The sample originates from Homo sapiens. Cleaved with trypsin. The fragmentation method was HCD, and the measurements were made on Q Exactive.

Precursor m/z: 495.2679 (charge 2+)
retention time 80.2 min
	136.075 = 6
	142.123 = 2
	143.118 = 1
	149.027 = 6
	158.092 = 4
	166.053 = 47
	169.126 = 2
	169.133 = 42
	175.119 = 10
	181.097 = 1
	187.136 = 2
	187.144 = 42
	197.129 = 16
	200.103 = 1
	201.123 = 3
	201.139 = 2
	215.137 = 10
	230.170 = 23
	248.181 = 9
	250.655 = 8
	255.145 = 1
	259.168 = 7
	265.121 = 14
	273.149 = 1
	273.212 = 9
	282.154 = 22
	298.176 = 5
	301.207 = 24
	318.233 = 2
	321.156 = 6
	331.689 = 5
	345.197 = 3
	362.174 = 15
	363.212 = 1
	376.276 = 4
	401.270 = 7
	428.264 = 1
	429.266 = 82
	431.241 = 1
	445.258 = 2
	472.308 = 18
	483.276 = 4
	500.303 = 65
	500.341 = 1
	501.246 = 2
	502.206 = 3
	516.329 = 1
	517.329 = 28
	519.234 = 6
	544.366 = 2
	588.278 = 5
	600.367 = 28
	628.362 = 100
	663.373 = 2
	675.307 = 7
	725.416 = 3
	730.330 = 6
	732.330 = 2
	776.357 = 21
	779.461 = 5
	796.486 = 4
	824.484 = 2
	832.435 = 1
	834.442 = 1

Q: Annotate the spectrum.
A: 628.36 (b4), 429.27 (b2), 500.30 (b3), 166.05 (y1), 169.13 (internal-PV-CO), 600.37 (a4), 301.21 (b1), 230.17 (tag ion), 472.31 (a3), 197.13 (internal-PV), 362.17 (y3), 265.12 (y2), 273.21 (a1), 401.27 (a2), 298.18 (y3-CH4SO), 483.28 (b3-NH3), 796.49 (a6), 725.42 (b5), 201.12 (y2-CH4SO), 824.48 (b6), 200.10 (internal-QA)

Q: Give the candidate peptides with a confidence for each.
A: (+229.16)-AQAQPVM(+15.99) - 99%

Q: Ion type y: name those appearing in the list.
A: y1, y2 and y3.